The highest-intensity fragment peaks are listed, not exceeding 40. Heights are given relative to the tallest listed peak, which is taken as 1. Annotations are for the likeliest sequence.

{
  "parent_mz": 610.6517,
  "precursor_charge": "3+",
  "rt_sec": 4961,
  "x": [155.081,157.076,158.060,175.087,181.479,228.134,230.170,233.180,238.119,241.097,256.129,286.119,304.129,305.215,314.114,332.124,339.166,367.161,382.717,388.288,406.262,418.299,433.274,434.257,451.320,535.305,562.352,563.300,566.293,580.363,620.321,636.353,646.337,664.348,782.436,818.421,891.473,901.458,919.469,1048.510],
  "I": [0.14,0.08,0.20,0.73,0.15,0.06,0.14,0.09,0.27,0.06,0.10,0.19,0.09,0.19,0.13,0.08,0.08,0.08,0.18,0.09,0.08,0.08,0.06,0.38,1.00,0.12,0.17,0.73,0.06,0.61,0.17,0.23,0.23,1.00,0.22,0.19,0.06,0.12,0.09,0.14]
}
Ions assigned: {"155.081": "internal PG", "238.119": "internal TPG-H2O", "256.129": "internal TPG", "304.129": "internal EW(+15.99)-CO", "305.215": "tag ion", "314.114": "internal EW(+15.99)-H2O", "332.124": "internal EW(+15.99)", "382.717": "y3-H2O++", "406.262": "a1", "434.257": "b1", "451.320": "y1", "535.305": "a2", "562.352": "y2-H2O", "563.300": "b2", "580.363": "y2", "636.353": "a3", "646.337": "b3-H2O", "664.348": "b3", "782.436": "y3", "818.421": "b5", "891.473": "a6", "901.458": "b6-H2O", "919.469": "b6", "1048.510": "b7"}
Rank 1: (+304.21)-EETPGTEW(+15.99)EK(+304.21)
ID confidence: 0.90
Modifications: a TMTpro tag on the N-terminus, oxidation on W8 and a TMTpro tag on K10
Error: -0.4 ppm
Explained intensity: 74%
Backbone bonds with an ion: 8 of 9
Order taken from the database: P4-G5

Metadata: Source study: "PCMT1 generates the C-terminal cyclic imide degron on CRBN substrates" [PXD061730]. Species listed for the study: Homo sapiens and Mus musculus. The sample was digested using trypsin. Fragmentation was carried out by HCD, with Orbitrap Eclipse as the instrument.